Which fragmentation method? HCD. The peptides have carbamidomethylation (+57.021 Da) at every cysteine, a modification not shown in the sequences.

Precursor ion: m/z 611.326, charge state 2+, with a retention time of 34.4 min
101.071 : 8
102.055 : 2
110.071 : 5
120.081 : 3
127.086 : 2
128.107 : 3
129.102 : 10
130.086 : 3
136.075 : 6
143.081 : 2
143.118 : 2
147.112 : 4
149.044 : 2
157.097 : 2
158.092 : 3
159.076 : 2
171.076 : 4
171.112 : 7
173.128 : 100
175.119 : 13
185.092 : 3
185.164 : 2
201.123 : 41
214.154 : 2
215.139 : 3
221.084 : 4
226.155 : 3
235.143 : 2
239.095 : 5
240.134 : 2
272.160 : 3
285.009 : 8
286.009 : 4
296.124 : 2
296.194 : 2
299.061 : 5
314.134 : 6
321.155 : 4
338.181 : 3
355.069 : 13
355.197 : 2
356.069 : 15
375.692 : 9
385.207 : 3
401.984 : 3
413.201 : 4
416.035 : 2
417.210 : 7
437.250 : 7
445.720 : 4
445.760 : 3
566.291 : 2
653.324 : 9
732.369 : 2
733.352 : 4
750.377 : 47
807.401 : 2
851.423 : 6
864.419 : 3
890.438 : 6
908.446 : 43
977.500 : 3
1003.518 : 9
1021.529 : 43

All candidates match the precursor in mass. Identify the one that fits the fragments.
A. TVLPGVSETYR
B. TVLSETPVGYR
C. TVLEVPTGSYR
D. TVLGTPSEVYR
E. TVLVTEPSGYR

Final answer: D, TVLGTPSEVYR. In terms of matched b and y ions, the counts are 5 for A, 5 for B, 5 for C, 11 for D and 5 for E.

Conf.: secure, 99%
Marked peaks: immonium E = 102.06 | immonium Y = 136.08 | int. LG-CO = 143.12 | int. PS-CO = 157.10 | y1-NH3 = 158.09 | int. GT = 159.08 | int. LG = 171.11 | a2 = 173.13 | y1 = 175.12 | int. PS = 185.09 | b2 = 201.12 | int. LGT = 272.16 | int. PSE-H2O = 296.12 | b3-H2O = 296.19 | int. PSE = 314.13 | y2-NH3 = 321.16 | y2 = 338.18 | y6 2+ = 375.69 | int. PSEV = 413.20 | y7-H2O 2+ = 417.21 | y3 = 437.25 | y8-H2O 2+ = 445.72 | y4 = 566.29 | y5 = 653.32 | y6-H2O = 732.37 | y6-NH3 = 733.35 | y6 = 750.38 | y7 = 851.42 | y8-H2O = 890.44 | y8 = 908.45 | y9-H2O = 1003.52 | y9 = 1021.53